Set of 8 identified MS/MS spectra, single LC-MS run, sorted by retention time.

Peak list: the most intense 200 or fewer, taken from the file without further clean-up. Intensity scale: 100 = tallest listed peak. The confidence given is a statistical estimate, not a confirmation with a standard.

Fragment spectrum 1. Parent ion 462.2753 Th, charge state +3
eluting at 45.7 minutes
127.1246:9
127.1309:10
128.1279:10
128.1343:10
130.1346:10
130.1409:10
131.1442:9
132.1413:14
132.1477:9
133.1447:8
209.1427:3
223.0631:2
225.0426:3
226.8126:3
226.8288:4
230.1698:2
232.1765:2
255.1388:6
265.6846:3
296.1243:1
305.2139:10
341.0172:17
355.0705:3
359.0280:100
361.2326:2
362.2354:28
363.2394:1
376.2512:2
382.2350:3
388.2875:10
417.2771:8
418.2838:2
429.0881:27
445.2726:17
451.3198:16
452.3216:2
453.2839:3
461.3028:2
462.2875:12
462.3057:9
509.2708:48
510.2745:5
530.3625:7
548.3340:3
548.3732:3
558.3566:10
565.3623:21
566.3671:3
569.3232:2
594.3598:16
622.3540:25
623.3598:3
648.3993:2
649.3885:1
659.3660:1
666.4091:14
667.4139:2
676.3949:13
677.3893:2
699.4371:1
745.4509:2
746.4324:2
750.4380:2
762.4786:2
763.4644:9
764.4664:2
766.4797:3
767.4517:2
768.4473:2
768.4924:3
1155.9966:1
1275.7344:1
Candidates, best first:
1. [TMTpro]-GM[Oxidation]LPTNK[TMTpro] - high, 99%
Modifications: a TMTpro tag on the N-terminus, oxidation on M2 and a TMTpro tag on K7; Mass error: -0.0 ppm; Cleavages seen: 6 of 6; Protein match: Large ribosomal subunit protein uL13 (rplM, Q6MQH5); Organism: Bdellovibrio bacteriovorus
Peaks accounted for:
b2	509.2708
b1	362.2354
b3	622.3540
y2	565.3623
b2-64	445.2726
y1	451.3198
a3	594.3598
reporter ion	132.1413
y3	666.4091
reporter ion	130.1346
cleaved tag	305.2139
b3-64	558.3566
reporter ion	130.1409
reporter ion	128.1343
reporter ion	127.1309
reporter ion	128.1279
reporter ion	132.1477
y4	763.4644
reporter ion	127.1246
reporter ion	131.1442
reporter ion	133.1447
b2 isotope	510.2745
y4^2+	382.2350
y2-17	548.3340
b3 isotope	623.3598
y2 isotope	566.3671
y4-18	745.4509
y4-17	746.4324
y1 isotope	452.3216
y4 isotope	764.4664
y3-18	648.3993
y3 isotope	667.4139
y3-17	649.3885
b1 isotope	363.2394

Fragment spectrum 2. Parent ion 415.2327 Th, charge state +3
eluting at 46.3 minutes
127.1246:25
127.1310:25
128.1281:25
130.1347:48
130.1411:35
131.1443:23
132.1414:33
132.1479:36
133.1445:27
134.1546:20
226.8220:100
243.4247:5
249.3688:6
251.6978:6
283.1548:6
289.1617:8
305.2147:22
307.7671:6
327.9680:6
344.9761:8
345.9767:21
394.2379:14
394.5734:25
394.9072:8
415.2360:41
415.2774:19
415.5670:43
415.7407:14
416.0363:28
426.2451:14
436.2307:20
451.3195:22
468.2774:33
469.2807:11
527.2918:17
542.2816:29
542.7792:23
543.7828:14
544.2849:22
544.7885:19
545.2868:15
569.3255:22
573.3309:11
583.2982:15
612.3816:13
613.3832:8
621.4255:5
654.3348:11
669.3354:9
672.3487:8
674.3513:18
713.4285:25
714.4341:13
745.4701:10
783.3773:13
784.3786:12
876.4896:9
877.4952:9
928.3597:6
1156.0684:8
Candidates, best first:
1. [TMTpro]-REAFFGGR - fairly high, 90%
Modifications: a TMTpro tag on the N-terminus; Mass error: -2.5 ppm; Cleavages seen: 5 of 7; Protein match: Aerobactin siderophore biosynthesis protein iucB (iucB, Q6MMQ1); Organism: Bdellovibrio bacteriovorus
Peaks accounted for:
reporter ion	130.1347
precursor^3+ isotope	415.5670
precursor^3+	415.2360
reporter ion	132.1479
reporter ion	130.1411
reporter ion	132.1414
reporter ion	133.1445
reporter ion	127.1310
reporter ion	128.1281
reporter ion	127.1246
reporter ion	131.1443
cleaved tag	305.2147
reporter ion	134.1546
y4	436.2307
y5	583.2982
y7	783.3773
y7 isotope	784.3786
b2-17	573.3309
y6	654.3348
y3	289.1617

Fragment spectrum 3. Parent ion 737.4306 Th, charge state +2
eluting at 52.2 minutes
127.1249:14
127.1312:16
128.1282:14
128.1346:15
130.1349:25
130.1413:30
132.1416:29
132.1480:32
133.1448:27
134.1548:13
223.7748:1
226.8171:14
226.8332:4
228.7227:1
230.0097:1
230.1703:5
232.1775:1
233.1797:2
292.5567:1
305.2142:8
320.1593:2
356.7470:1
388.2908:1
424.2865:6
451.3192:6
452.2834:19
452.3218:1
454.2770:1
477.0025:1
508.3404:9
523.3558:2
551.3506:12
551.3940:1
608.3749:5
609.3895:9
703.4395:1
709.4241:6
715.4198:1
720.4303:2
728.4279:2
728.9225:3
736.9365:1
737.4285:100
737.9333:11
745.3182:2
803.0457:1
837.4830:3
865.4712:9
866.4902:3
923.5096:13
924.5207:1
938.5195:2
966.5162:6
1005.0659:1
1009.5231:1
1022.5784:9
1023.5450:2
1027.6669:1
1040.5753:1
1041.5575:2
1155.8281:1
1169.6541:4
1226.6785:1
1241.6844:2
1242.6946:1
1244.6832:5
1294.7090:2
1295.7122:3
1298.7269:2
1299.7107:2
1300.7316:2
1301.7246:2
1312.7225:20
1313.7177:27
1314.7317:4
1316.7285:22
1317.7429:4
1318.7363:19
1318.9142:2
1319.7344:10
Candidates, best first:
1. [TMTpro]-FVGEQTGK[TMTpro] - high, 99%
Modifications: a TMTpro tag on the N-terminus and a TMTpro tag on K8; Mass error: -1.2 ppm; Cleavages seen: 6 of 7; Protein match: DNA ligase (ligA, Q6MRL9); Organism: Bdellovibrio bacteriovorus
Peaks accounted for:
precursor^2+	737.4285
reporter ion	132.1480
reporter ion	130.1413
reporter ion	132.1416
reporter ion	133.1448
reporter ion	130.1349
b1	452.2834
reporter ion	127.1312
reporter ion	128.1346
reporter ion	127.1249
reporter ion	128.1282
y6	923.5096
reporter ion	134.1548
b2	551.3506
precursor^2+ isotope	737.9333
y3	609.3895
b5	865.4712
y7	1022.5784
y2	508.3404
cleaved tag	305.2142
y1	451.3192
b6	966.5162
a1	424.2865
b3	608.3749
precursor-17^2+	728.9225
y5	866.4902
a5	837.4830
a2	523.3558
precursor-18^2+	728.4279
b7	1023.5450
a6	938.5195
y1 isotope	452.3218
y6 isotope	924.5207

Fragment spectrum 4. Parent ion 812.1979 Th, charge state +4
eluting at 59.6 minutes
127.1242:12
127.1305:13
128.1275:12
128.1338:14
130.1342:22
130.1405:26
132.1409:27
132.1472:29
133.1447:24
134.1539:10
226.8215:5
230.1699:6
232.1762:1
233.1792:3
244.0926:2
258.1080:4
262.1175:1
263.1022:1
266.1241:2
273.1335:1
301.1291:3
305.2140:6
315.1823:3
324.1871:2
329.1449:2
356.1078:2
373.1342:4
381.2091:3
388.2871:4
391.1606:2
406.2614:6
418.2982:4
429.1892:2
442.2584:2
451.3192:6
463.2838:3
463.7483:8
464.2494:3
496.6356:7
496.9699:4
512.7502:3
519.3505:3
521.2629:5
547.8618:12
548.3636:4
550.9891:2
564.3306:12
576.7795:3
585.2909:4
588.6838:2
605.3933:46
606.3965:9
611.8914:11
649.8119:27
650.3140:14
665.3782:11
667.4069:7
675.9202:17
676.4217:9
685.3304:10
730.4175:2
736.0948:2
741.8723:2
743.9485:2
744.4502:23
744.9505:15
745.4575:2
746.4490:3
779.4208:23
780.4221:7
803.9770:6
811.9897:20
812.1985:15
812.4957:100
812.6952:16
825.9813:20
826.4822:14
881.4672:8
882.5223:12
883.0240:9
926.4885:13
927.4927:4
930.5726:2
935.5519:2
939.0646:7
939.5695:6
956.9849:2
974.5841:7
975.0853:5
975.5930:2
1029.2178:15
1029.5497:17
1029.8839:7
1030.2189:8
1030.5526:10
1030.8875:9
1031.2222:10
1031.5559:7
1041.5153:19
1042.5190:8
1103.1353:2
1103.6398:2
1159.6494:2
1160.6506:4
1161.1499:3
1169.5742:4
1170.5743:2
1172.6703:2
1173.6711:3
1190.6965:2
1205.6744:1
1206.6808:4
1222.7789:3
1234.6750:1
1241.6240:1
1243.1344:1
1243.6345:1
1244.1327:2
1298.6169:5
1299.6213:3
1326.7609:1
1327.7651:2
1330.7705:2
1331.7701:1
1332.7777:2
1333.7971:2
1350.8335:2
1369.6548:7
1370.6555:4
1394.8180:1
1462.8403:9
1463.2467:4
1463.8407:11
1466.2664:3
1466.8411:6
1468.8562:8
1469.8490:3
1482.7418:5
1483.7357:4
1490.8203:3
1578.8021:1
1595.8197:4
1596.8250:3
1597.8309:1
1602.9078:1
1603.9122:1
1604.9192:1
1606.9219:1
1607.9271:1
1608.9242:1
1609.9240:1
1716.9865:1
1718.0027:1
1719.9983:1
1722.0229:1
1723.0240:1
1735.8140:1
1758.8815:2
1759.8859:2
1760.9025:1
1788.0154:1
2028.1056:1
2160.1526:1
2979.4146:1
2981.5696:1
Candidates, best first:
1. [TMTpro]-TGTTNFDQEALLYHQQGK[TMTpro]PGK[TMTpro] - high, 99%
Modifications: a TMTpro tag on the N-terminus, a TMTpro tag on K18 and a TMTpro tag on K21; Mass error: -1.1 ppm; Cleavages seen: 19 of 20; Protein match: NADP-dependent malate dehydrogenase (Bd1834, Q6MM14); Organism: Bdellovibrio bacteriovorus
Peaks accounted for:
y3	605.3933
reporter ion	132.1472
reporter ion	132.1409
reporter ion	130.1405
reporter ion	133.1447
y8^2+	744.4502
b5	779.4208
reporter ion	130.1342
y9^2+	825.9813
b7	1041.5153
y7^2+	675.9202
precursor^4+	812.1985
y8^2+ isotope	744.9505
y9^2+ isotope	826.4822
reporter ion	128.1338
b6	926.4885
reporter ion	127.1305
y5^2+	547.8618
y10^2+	882.5223
reporter ion	128.1275
reporter ion	127.1242
b3	564.3306
b4	665.3782
y6^2+	611.8914
reporter ion	134.1539
y3 isotope	606.3965
y10^2+ isotope	883.0240
y7^2+ isotope	676.4217
b7 isotope	1042.5190
y12^2+	974.5841
b10	1369.6548
y8^3+	496.6356
y11^2+	939.0646
y7-17^2+	667.4069
b5 isotope	780.4221
y1	451.3192
cleaved tag	305.2140
y11^2+ isotope	939.5695
b1	406.2614
y12^2+ isotope	975.0853
b11	1482.7418
b9	1298.6169
b6 isotope	927.4927
y8^3+ isotope	496.9699
b8	1169.5742
b12	1595.8197
y5^2+ isotope	548.3636
internal QE	258.1080
b10 isotope	1370.6555
y15^2+	1160.6506
internal DQE	373.1342
b11 isotope	1483.7357
internal QQGK[TMTpro]	746.4490
b2	463.2838
internal YH	301.1291
y6	1222.7789
b12 isotope	1596.8250
y4^2+	519.3505
y15^2+ isotope	1161.1499
b9 isotope	1299.6213
y9^3+	550.9891
y8^2+ 2nd isotope	745.4575
y10^3+	588.6838
internal HQ	266.1241
internal DQ	244.0926
b13	1758.8815
internal YHQ	429.1892
y14^2+ isotope	1103.6398
internal FDQ	391.1606
b13 isotope	1759.8859
y12^2+ 2nd isotope	975.5930
internal QEA	329.1449
y14^2+	1103.1353
b8 isotope	1170.5743
y7-17	1333.7971
y7	1350.8335
internal FD	263.1022
internal YH-28	273.1335
internal NF	262.1175
b12 2nd isotope	1597.8309
b13 2nd isotope	1760.9025
b12-17	1578.8021

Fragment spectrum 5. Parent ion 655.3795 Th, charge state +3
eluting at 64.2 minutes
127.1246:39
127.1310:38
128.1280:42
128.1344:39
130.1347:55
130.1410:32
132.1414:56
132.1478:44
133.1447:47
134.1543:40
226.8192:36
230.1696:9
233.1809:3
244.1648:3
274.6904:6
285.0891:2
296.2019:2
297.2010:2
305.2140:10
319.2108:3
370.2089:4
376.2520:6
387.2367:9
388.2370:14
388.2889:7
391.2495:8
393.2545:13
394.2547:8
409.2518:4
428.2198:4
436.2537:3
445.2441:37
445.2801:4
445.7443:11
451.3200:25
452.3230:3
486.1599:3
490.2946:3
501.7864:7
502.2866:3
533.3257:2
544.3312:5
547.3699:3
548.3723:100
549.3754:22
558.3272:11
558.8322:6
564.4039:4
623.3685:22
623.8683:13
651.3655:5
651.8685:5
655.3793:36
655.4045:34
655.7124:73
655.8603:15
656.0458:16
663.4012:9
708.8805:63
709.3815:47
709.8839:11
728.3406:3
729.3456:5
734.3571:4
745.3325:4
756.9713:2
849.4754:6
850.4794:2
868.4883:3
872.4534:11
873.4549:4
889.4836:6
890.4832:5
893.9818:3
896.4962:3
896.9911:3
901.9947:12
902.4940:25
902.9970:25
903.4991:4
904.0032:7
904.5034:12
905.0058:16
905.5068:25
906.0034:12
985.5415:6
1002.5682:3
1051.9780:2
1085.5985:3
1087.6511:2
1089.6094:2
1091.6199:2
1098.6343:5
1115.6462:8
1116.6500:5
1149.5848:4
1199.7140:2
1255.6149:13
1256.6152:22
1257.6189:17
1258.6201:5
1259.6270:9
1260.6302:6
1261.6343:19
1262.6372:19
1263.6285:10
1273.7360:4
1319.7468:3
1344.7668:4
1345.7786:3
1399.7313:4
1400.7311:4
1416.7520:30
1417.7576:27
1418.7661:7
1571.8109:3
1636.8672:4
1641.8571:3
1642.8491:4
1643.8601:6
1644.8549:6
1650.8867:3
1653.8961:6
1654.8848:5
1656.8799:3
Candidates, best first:
1. [TMTpro]-ANRQDLLWDPK[TMTpro] - high, 99%
Modifications: a TMTpro tag on the N-terminus and a TMTpro tag on K11; Mass error: +1.5 ppm; Cleavages seen: 8 of 10; Protein match: Uncharacterized protein (Bd2534, Q6MK76); Organism: Bdellovibrio bacteriovorus
Peaks accounted for:
y2	548.3723
precursor^3+ isotope	655.7124
b9^2+	708.8805
reporter ion	132.1414
reporter ion	130.1347
reporter ion	133.1447
b9^2+ isotope	709.3815
reporter ion	132.1478
reporter ion	128.1280
reporter ion	134.1543
reporter ion	127.1246
reporter ion	128.1344
reporter ion	127.1310
b5^2+	445.2441
precursor^3+	655.3793
reporter ion	130.1410
b9	1416.7520
b9 isotope	1417.7576
y1	451.3200
y2 isotope	549.3754
precursor^3+ 2nd isotope	656.0458
b5^2+ isotope	445.7443
b5-17	872.4534
b9^2+ 2nd isotope	709.8839
b7^2+	558.3272
cleaved tag	305.2140
y3	663.4012
b7	1115.6462
b9 2nd isotope	1418.7661
b6^2+	501.7864
y2^2+	274.6904
b5	889.4836
b1	376.2520
b6-17	985.5415
y4	849.4754
b7^2+ isotope	558.8322
b8^2+ isotope	651.8685
b5 isotope	890.4832
b8^2+	651.3655
b7-17	1098.6343
b7 isotope	1116.6500
b9-17 isotope	1400.7311
b9-17	1399.7313
b5-17 isotope	873.4549
b6	1002.5682
b6^2+ isotope	502.2866
b2	490.2946
y1 isotope	452.3230
y4 isotope	850.4794
a7	1087.6511

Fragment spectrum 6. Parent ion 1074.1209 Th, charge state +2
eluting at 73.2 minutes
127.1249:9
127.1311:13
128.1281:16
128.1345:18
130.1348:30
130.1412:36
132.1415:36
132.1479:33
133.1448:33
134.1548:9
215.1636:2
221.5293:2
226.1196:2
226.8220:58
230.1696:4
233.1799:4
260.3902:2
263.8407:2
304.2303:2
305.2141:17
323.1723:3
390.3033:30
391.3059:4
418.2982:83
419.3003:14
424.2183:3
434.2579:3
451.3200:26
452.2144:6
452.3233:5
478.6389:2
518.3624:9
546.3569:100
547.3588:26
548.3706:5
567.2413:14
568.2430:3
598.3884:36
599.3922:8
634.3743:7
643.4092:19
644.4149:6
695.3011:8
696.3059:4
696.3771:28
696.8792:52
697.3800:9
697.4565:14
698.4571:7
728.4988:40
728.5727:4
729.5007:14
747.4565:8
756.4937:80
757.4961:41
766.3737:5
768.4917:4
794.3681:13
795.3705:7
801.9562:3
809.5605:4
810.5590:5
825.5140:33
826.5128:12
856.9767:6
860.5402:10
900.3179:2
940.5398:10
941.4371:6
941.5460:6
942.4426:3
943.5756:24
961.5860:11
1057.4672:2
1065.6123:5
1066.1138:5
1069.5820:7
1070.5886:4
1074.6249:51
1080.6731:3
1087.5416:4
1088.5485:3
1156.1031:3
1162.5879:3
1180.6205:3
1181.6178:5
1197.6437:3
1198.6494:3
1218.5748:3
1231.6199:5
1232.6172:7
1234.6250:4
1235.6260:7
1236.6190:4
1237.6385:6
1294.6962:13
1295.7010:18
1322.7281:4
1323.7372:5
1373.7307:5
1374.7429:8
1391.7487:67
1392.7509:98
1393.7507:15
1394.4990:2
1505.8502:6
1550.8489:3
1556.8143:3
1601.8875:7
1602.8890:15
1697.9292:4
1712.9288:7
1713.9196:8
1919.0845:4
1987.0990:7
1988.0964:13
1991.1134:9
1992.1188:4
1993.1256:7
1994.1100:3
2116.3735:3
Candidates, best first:
1. [TMTpro]-IQPLPPQEDGAVFK[TMTpro] - high, 99%
Modifications: a TMTpro tag on the N-terminus and a TMTpro tag on K14; Mass error: -0.5 ppm; Cleavages seen: 13 of 13; Protein match: Elongation factor G 2 (fusA2, Q6MP77); Organism: Bdellovibrio bacteriovorus
Peaks accounted for:
b2	546.3569
y10 isotope	1392.7509
b1	418.2982
b4	756.4937
y10	1391.7487
b4 isotope	757.4961
a4	728.4988
reporter ion	132.1415
y2	598.3884
reporter ion	130.1412
reporter ion	132.1479
reporter ion	133.1448
y5	825.5140
a1	390.3033
reporter ion	130.1348
y10^2+	696.3771
y1	451.3200
b2 isotope	547.3588
b3	643.4092
reporter ion	128.1345
y9 isotope	1295.7010
cleaved tag	305.2141
reporter ion	128.1281
y10 2nd isotope	1393.7507
b1 isotope	419.3003
internal PPQED	567.2413
a4 isotope	729.5007
y3	697.4565
y9	1294.6962
reporter ion	127.1311
y5 isotope	826.5128
y6	940.5398
a2	518.3624
reporter ion	127.1249
reporter ion	134.1548
y2 isotope	599.3922
y10-18 isotope	1374.7429
y13-17 isotope	1713.9196
y3 isotope	698.4571
y12	1601.8875
y7	1069.5820
y13-17	1712.9288
internal PPQE	452.2144
b3 isotope	644.4149
y6 isotope	941.5460
y1 isotope	452.3233
y10-18	1373.7307
precursor-17^2+	1065.6123
b9 isotope	1323.7372
precursor-17^2+ isotope	1066.1138
y4	768.4917
b9	1322.7281
a1 isotope	391.3059
y7 isotope	1070.5886
internal PPQED isotope	568.2430
y8	1197.6437
y8 isotope	1198.6494
internal PPQ	323.1723
y8-17	1180.6205
internal QP	226.1196

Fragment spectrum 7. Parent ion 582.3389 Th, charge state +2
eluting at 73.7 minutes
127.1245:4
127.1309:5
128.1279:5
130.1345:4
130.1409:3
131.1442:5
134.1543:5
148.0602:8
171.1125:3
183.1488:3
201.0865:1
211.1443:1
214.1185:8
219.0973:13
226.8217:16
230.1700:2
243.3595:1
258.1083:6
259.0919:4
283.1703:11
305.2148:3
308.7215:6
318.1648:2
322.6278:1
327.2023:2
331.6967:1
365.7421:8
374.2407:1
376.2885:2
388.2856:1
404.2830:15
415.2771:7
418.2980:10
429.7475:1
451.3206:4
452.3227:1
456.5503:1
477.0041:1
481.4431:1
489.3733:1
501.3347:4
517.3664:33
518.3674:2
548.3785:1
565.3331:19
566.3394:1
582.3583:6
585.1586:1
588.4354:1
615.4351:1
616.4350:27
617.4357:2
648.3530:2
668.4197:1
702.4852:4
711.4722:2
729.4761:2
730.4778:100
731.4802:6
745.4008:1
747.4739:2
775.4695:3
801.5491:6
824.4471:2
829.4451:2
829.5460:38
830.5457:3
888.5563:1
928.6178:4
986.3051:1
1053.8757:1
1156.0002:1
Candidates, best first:
1. [TMTpro]-LM[Oxidation]PLLQE - fairly high, 90%
Modifications: a TMTpro tag on the N-terminus and oxidation on M2; Mass error: +3.4 ppm; Cleavages seen: 5 of 6; Protein match: Glutaredoxin (grxC, Q6MNE8); Organism: Bdellovibrio bacteriovorus
Peaks accounted for:
b2	565.3331
b1	418.2980
y1	148.0602
y2-18	258.1083
reporter ion	127.1309
reporter ion	134.1543
reporter ion	128.1279
reporter ion	131.1442
reporter ion	130.1345
reporter ion	127.1245
y2-17	259.0919
b2-64	501.3347
b4	775.4695
reporter ion	130.1409
cleaved tag	305.2148
a4	747.4739
b4-64	711.4722
b2 isotope	566.3394
b5	888.5563

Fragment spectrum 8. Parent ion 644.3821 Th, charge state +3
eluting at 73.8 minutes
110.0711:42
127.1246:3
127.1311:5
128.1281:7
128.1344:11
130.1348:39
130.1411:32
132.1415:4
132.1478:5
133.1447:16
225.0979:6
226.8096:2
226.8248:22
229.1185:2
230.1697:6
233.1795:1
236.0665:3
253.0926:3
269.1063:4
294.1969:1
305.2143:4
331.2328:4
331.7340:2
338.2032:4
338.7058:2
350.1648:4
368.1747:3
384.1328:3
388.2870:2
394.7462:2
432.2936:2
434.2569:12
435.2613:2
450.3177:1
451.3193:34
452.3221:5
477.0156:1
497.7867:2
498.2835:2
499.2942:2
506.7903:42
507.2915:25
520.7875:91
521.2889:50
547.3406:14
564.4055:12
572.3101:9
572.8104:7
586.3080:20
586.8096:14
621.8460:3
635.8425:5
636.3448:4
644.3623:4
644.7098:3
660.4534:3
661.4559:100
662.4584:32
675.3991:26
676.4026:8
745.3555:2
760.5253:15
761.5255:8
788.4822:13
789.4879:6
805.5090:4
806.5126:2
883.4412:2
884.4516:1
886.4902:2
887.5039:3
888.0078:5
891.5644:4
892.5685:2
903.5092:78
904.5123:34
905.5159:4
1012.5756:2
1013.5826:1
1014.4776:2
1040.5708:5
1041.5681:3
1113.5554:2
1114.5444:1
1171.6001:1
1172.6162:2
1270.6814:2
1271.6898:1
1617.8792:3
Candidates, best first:
1. [TMTpro]-EIQIDHMVPLK[TMTpro] - high, 99%
Modifications: a TMTpro tag on the N-terminus and a TMTpro tag on K11; Mass error: +2.0 ppm; Cleavages seen: 10 of 10; Protein match: GmrSD restriction endonucleases C-terminal domain-containing protein (Bd1794, Q6MM50); Organism: Bdellovibrio bacteriovorus
Peaks accounted for:
y3	661.4559
b6^2+	520.7875
b5	903.5092
b6^2+ isotope	521.2889
Imm-H	110.0711
reporter ion	130.1348
y1	451.3193
b5 isotope	904.5123
y3 isotope	662.4584
reporter ion	130.1411
b3	675.3991
b7^2+	586.3080
reporter ion	133.1447
y4	760.5253
b7^2+ isotope	586.8096
b2	547.3406
b4	788.4822
b1	434.2569
y2	564.4055
reporter ion	128.1344
y4 isotope	761.5255
b3 isotope	676.4026
reporter ion	128.1281
internal DH-28	225.0979
b4 isotope	789.4879
y1 isotope	452.3221
b6	1040.5708
reporter ion	132.1478
b8^2+	635.8425
reporter ion	127.1311
cleaved tag	305.2143
y5	891.5644
y3^2+	331.2328
b8^2+ isotope	636.3448
internal HM	269.1063
b5 2nd isotope	905.5159
reporter ion	132.1415
b6 isotope	1041.5681
internal DH	253.0926
internal DHM	384.1328
reporter ion	127.1246
internal HMV	368.1747
y5 isotope	892.5685
a6	1012.5756
y3^2+ isotope	331.7340
b5-17	886.4902
b8	1270.6814
internal ID	229.1185
b1 isotope	435.2613
b7	1171.6001
b8 isotope	1271.6898
a6 isotope	1013.5826

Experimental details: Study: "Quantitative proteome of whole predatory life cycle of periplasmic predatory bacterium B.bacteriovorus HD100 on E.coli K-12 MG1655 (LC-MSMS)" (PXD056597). Origin (species): Bdellovibrio bacteriovorus HD100. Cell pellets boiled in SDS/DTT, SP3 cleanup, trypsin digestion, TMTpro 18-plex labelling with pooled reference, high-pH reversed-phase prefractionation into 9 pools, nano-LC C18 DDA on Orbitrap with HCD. Sample conditions: strain: HD100 and K-12 MG1655; material: cell pellet; genotype: wild type; medium: Ca/HEPES buffer. Enzyme: trypsin. The experiment used Orbitrap Fusion Lumos as its mass spectrometer.